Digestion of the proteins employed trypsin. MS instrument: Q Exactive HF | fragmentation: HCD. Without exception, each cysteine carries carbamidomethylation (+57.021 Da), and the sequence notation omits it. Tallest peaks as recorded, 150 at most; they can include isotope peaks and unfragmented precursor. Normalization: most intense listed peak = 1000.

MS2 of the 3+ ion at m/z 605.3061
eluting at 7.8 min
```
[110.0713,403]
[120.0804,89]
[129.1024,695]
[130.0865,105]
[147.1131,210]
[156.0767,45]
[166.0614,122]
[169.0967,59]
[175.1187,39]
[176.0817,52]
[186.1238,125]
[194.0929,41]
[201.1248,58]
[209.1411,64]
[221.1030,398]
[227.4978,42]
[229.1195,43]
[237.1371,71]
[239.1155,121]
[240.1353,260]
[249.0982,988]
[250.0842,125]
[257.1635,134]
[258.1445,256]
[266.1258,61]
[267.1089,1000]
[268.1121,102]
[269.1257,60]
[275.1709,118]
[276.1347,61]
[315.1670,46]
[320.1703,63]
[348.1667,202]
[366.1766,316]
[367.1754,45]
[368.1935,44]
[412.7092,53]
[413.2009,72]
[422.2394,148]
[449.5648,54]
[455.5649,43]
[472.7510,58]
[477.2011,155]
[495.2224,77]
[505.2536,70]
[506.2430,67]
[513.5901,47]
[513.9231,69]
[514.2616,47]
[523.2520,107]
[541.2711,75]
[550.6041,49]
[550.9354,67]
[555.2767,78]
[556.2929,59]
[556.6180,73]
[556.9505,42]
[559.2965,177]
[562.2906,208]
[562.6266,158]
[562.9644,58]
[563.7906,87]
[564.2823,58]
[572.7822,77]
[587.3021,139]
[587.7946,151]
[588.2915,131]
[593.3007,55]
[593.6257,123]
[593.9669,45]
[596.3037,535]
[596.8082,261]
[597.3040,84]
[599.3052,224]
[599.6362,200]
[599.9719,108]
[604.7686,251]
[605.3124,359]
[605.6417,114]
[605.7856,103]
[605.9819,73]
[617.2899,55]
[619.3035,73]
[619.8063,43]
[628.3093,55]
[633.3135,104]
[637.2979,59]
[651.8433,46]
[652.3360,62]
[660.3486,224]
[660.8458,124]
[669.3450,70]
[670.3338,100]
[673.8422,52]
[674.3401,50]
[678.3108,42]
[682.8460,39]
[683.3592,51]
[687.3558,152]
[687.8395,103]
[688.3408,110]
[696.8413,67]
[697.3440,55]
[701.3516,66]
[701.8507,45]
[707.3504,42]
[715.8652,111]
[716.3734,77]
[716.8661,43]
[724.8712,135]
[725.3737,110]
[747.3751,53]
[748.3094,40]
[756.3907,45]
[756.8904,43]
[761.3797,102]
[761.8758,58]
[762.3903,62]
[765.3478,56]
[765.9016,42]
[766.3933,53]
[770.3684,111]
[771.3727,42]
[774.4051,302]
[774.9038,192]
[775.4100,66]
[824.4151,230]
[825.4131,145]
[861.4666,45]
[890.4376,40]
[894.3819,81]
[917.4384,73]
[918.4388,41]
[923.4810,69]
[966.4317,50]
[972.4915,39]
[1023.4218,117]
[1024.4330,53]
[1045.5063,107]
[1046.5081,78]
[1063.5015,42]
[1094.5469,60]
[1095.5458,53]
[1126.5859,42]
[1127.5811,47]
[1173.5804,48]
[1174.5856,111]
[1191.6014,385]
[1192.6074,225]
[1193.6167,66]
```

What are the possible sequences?
- EHVEKPGNVHQHFQK | 0.99

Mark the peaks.
147.11 [y1+ +K] | 275.17 [y2+ +Q] | 422.24 [y3+ +F] | 559.30 [y4+ +H] | 687.36 [y5+ +Q] | 824.42 [y6+ +H] | 412.71 [y6++] | 923.48 [y7+ +V] | 1094.55 [y9+ +GN] | 1191.60 [y10+ +P] | 596.30 [y10++] | 660.35 [y11++ +K] | 724.87 [y12++ +E] | 774.41 [y13++ +V] | 562.29 [y14+++ +H] | 267.11 [b2+ +EH] | 366.18 [b3+ +V] | 495.22 [b4+ +E] | 564.28 [b10++] | 628.31 [b11++ +Q] | 696.84 [b12++ +H] | 770.37 [b13++ +F] | 129.10 [y1-H2O+] | 130.09 [y1-NH3+] | 258.14 [y2-NH3+] | 670.33 [y5-NH3+] | 587.79 [y10-NH3++] | 651.84 [y11-NH3++] | 715.87 [y12-H2O++] | 249.10 [b2-H2O+] | 348.17 [b3-H2O+] | 972.49 [b9-H2O+] | 555.28 [b10-H2O++] | 619.30 [b11-H2O++] | 687.84 [b12-H2O++] | 239.12 [a2+] | 599.31 [precursor-H2O+++] | 201.12 [internal VE-CO] | 229.12 [internal VE] | 266.13 [internal HQ] | 269.13 [internal PGN] | 276.13 [internal FQ] | 368.19 [internal PGNV] | 505.25 [internal PGNVH] | 633.31 [internal PGNVHQ] | 110.07 [Imm-H] | 120.08 [Imm-F] | 268.11 [b2+ isotope] | 562.63 [y14+++ isotope] | 562.96 [y14+++ 2nd isotope] | 588.29 [y10-NH3++ isotope] | 596.81 [y10++ isotope] | 599.64 [precursor-H2O+++ isotope] | 599.97 [precursor-H2O+++ 2nd isotope] | 619.81 [b11-H2O++ isotope] | 660.85 [y11++ isotope] | 688.34 [b12-H2O++ isotope] | 697.34 [b12++ isotope] | 716.37 [y12-H2O++ isotope] | 725.37 [y12++ isotope] | 774.90 [y13++ isotope] | 775.41 [y13++ 2nd isotope] | 825.41 [y6+ isotope] | 1095.55 [y9+ isotope] | 1192.61 [y10+ isotope] | 1193.62 [y10+ 2nd isotope]